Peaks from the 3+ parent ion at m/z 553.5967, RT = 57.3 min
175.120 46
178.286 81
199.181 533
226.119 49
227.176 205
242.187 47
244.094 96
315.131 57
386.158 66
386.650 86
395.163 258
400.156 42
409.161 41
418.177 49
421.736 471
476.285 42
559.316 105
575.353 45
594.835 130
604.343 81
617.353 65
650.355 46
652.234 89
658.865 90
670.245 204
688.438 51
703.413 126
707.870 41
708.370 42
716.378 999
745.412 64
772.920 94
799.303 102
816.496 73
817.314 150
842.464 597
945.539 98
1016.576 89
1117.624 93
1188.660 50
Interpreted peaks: 175.12: y1; 386.16: b3
Top hit: (pyro)-QHHYETIVMGASFR
Confidence: 60%
Observed mass: 1657.768 Da
Likely also present: LIDQATAEIVETAKR [z=3] - 227.18: b2; 604.34: y5; 703.41: y6; 816.50: y7; 945.54: y8; 1016.58: y9; 1117.62: y10; 1188.66: y11

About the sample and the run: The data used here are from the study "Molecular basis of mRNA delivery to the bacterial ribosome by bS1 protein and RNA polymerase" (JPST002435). Sampled organism(s): Escherichia coli. Sample conditions: fraction: peptide SEC fraction 11. Enzyme used for proteolysis: trypsin. The mass spectrometer used was Orbitrap Fusion Lumos, with HCD as the fragmentation method.